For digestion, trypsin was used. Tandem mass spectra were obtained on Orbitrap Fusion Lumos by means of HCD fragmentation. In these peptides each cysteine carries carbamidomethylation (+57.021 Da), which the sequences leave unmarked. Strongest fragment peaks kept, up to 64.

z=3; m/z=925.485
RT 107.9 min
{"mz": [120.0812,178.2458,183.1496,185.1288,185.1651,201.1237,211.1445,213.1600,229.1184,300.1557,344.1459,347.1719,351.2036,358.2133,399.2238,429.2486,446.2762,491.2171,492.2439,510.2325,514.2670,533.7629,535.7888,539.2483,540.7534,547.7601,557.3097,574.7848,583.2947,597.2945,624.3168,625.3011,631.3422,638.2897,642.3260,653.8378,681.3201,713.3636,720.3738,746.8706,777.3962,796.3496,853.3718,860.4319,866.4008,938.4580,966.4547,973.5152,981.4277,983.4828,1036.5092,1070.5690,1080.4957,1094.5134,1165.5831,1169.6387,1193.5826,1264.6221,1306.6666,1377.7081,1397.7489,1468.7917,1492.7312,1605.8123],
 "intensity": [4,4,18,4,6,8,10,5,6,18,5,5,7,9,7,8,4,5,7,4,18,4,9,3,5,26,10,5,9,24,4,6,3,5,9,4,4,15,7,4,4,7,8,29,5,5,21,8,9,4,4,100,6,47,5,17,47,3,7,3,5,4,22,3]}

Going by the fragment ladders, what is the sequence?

A neutral mass of 2773.433 Da follows from the precursor at m/z 925.485 with charge 3+.

Reading from the C-terminal end, the y series starts at water plus a proton (19.018):
y? 351.2036: +332.1858 = an unresolved gap
y? 514.2670: +163.0634 = Y
y? 642.3260: +128.0590 = Q
y? 713.3636: +71.0376 = A
y? 860.4319: +147.0683 = F
y? 973.5152: +113.0833 = L/I
y? 1070.5690: +97.0538 = P
y? 1169.6387: +99.0697 = V
y? 1397.7489: +228.1102 = tentatively D + L/I, or E + V, or M + P, order unknown
y? 1468.7917: +71.0428 = A
Subtracting the last y ion from MH+: 1305.65 = an unresolved gap

b series (read from the N-terminus; start 1.007, a proton):
b2 229.1184: +228.1111 = tentatively D + L/I, or E + V, or M + P, order unknown
b3 344.1459: +115.0275 = D
b? 681.3201: +337.1742 = an unresolved gap
b? 796.3496: +115.0295 = D
b? 853.3718: +57.0222 = G
b? 966.4547: +113.0829 = L/I
b? 1094.5134: +128.0587 = Q
b? 1193.5826: +99.0692 = V
b? 1306.6666: +113.0840 = L/I
b? 1377.7081: +71.0415 = A
b? 1492.7312: +115.0231 = D
b? 1605.8123: +113.0811 = L/I

Putting the steps together: {228.1111}D{337.1742}DGLQVLADLVPLFAQY{332.1858}. This is not a full sequence. L is written for L/I.

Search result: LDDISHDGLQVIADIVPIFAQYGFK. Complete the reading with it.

LD accounts for the 228.1111 gap (calc. 228.111).
ISH accounts for the 337.1742 gap (calc. 337.175).
GFK accounts for the 332.1858 gap (calc. 332.185).
Whole peptide: calculated 2773.433 Da, measured 2773.433.

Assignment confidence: 99%
Peak annotations: 1070.5690 y9, 1094.5134 b10, 1193.5826 b11, 860.4319 y7, 547.7601 b10++, 597.2945 b11++, 1492.7312 b14, 966.4547 b9, 183.1496 internal-PI-CO, 300.1557 internal-IAD, 514.2670 y4, 1169.6387 y10, 713.3636 y6, 211.1445 internal-PI, 557.3097 internal-PIFAQ, 642.3260 y5, 358.2133 internal-PIF, 535.7888 y9++, 973.5152 y8, 429.2486 internal-PIFA, 853.3718 b8, 201.1237 a2, 1306.6666 b12, 720.3738 internal-PIFAQY, 796.3496 b7, 399.2238 internal-VIAD, 351.2036 y3, 185.1651 internal-VI-CO, 625.3011 y5-NH3, 229.1184 b2, 213.1600 internal-VI, 344.1459 b3, 938.4580 a9, 1397.7489 y12, 347.1719 internal-FAQ, 1165.5831 a11, 185.1288 internal-IA, 1468.7917 y13, 746.8706 b14++, 653.8378 b12++, 120.0812 imm. F, 681.3201 b6, 510.2325 internal-FAQY, 1377.7081 b13, 1605.8123 b15, 539.2483 b10-NH3++